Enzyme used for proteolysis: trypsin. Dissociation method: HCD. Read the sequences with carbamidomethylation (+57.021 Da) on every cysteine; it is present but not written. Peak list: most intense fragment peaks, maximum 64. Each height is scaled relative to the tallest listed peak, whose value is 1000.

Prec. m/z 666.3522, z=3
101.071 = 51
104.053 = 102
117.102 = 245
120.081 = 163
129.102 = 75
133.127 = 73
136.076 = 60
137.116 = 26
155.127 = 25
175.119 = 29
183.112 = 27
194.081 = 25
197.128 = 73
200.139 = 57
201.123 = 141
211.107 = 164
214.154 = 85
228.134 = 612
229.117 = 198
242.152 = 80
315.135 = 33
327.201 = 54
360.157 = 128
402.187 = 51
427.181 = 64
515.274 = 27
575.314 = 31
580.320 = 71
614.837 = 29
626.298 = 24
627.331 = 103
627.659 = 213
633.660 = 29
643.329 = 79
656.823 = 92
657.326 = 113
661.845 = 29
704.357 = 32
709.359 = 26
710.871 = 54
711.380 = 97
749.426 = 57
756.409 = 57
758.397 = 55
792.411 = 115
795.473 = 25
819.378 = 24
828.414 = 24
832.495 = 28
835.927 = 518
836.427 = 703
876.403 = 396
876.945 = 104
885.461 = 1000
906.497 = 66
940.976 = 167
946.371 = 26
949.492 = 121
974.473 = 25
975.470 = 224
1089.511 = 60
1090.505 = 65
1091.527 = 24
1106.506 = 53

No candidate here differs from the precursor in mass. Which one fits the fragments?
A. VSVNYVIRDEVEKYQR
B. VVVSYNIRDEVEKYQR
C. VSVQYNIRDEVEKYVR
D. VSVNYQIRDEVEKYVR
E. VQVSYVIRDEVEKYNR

Best fit: E
Tally of matched b and y ions: 2 for A, 2 for B, 4 for C, 2 for D and 10 for E.

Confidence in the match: confident, 99%
Assignments:
y14(2+) 885.461
y13(2+) M+1 836.427
b2 228.134
y13(2+) 835.927
int(EV) 229.117
y15-17(2+) 940.976
b2-17 211.107
int(EV-28) 201.123
y15(2+) 949.492
y12(2+) 792.411
y14-17(2+) 876.945
y4 580.320
imm(Y) 136.076
a2 200.139
b3 327.201
y11(2+) 710.871
imm(Q) 101.071
y1 175.119
y5 709.359